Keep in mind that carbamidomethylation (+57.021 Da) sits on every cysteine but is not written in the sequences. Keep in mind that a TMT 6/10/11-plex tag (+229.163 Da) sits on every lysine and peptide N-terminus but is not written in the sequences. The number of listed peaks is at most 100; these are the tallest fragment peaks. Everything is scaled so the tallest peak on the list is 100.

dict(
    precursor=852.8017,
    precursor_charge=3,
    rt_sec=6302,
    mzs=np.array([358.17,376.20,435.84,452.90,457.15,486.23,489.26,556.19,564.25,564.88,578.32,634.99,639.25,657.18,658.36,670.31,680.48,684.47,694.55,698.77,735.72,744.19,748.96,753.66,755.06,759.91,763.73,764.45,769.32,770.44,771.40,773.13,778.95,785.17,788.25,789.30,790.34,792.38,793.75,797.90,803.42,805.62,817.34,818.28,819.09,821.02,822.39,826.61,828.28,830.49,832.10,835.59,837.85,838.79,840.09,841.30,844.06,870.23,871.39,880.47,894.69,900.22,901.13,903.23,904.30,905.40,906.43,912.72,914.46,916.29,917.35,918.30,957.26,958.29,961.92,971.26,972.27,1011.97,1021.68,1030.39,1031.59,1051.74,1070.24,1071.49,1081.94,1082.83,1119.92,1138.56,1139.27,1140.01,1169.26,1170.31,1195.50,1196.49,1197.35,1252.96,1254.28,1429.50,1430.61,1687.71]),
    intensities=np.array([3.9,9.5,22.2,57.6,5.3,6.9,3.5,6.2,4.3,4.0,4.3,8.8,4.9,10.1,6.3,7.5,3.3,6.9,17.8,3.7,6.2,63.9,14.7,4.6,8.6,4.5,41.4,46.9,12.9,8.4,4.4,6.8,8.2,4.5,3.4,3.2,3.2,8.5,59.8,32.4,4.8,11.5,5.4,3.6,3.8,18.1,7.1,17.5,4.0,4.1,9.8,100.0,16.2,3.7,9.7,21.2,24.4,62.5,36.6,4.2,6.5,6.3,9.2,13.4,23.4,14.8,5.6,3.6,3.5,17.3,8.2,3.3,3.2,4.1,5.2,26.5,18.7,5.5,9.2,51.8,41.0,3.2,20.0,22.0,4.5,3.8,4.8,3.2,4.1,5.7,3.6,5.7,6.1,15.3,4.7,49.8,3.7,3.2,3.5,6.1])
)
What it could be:
- VDLLVFNPPYVVTPPEEVGSR, almost certain, 99%
Molecular formula: C116[13C]4H187N26[15N]O34 | Calculated mass: 2555.3838 Da | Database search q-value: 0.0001 | Neutral mass: 2555.383 Da
Assigned peaks: 744.19 [b11++]; 870.23 [y8]; 793.75 [b12++]; 1030.39 [b7]; 763.73 [y14++]; 871.39 [y8 M+1]; 971.26 [y9]; 844.06 [b13++]; 435.84 [y8++]; 1070.24 [b17++ or y10]; 972.27 [y9 M+1]; 821.02 [y15++]; 694.55 [b10++]; 916.29 [b6]; 1196.49 [a9]; 769.32 [b5]; 770.44 [b5 M+1]; 917.35 [b6 M+1]; 670.31 [b4]; 773.13 [y7]; 1430.61 [y13 M+1]; 1429.50 [y13]

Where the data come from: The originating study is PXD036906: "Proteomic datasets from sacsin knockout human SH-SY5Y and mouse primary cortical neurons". Source species: Mus musculus. The protease here was trypsin. Which fragmentation method? CID. MS2 resolution: low (0.5 m/z tolerance).